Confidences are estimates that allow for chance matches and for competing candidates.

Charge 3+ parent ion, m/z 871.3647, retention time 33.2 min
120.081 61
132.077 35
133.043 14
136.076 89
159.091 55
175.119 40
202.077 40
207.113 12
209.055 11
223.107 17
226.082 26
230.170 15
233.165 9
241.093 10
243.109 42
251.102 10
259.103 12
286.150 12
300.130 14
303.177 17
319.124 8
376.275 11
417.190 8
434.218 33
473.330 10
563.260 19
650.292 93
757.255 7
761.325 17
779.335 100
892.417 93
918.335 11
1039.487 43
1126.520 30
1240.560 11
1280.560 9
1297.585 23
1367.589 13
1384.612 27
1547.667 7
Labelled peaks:
F immonium	120.081
C(cam) immonium	133.043
Y immonium	136.076
W immonium	159.091
y1	175.119
int(SY-CO)	223.107
b2-NH3	226.082
int(SGN-H2O)	241.093
b2	243.109
int(SY)	251.102
int(SGN)	259.103
y2-NH3	286.150
b3	300.130
y2	303.177
y3-NH3	417.190
y3	434.218
y4	563.260
y5	650.292
y6-H2O	761.325
y6	779.335
y7	892.417
y8	1039.487
y9	1126.520
y10	1240.560
y11-NH3	1280.560
y11	1297.585
y12-NH3	1367.589
y12	1384.612
y13	1547.667
Match: NQGSSGTC(cam)WSYSGNSFLESEMQR (confidence 0.99)
Modifications: carbamidomethylation on C8 | Molecular formula: C107H158N32O41S2 | Precursor error: +0.7 ppm | Share of listed intensity explained: 85% | Bonds covered: 15 of 22

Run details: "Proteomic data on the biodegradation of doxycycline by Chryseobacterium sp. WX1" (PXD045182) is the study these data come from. In terms of species, the sample is from Chryseobacterium sp. P567. Sample details: strain: WX1; material: cells; time: 24 h; medium: doxycycline degradation medium. Proteolytic enzyme: trypsin. Recorded with HCD fragmentation (instrument: Orbitrap Exploris 480).